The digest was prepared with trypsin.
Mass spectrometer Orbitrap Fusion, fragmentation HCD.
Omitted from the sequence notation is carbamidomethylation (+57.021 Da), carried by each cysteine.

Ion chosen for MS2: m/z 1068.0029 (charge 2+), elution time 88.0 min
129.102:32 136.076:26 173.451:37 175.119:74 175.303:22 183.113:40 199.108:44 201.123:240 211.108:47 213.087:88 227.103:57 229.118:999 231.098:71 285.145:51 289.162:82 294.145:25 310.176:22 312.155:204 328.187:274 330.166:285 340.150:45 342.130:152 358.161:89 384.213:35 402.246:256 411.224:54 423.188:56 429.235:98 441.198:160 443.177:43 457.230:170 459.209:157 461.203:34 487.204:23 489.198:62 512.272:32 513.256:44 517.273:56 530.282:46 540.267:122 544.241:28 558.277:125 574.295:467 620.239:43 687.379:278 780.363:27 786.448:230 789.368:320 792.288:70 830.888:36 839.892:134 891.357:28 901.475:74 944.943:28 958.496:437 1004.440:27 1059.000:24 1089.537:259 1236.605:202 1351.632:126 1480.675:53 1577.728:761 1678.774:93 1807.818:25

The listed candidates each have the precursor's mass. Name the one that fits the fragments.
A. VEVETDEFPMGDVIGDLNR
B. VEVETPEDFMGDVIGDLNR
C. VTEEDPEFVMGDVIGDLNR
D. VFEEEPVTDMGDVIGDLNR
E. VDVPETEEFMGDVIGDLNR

Result: B, VEVETPEDFMGDVIGDLNR. Number of matched b and y ions: 19 for A, 22 for B, 13 for C, 11 for D and 13 for E.

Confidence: almost certain, 99%
Fragment matches: y1 (175.119) | int TP (199.108) | a2 (201.123) | b2-H2O (211.108) | int ET-H2O (213.087) | int PE (227.103) | b2 (229.118) | int ET (231.098) | y2 (289.162) | b3-H2O (310.176) | int VET-H2O (312.155) | b3 (328.187) | int VET (330.166) | int EVE-H2O (340.150) | int PED (342.130) | int EVE (358.161) | y3 (402.246) | a4 (429.235) | int TPED (443.177) | b4 (457.230) | int EVET (459.209) | int PEDF (489.198) | y4 (517.273) | a5 (530.282) | b5-H2O (540.267) | b5 (558.277) | y5 (574.295) | int PEDFM (620.239) | y6 (687.379) | y14-H2O++ (780.363) | y7 (786.448) | y14++ (789.368) | y15-H2O++ (830.888) | y15++ (839.892) | y8 (901.475) | y17-H2O++ (944.943) | y9 (958.496) | prec-H2O++ (1059.000) | y10 (1089.537) | y11 (1236.605) | y12 (1351.632) | y13 (1480.675) | y14 (1577.728) | y15 (1678.774) | y16 (1807.818)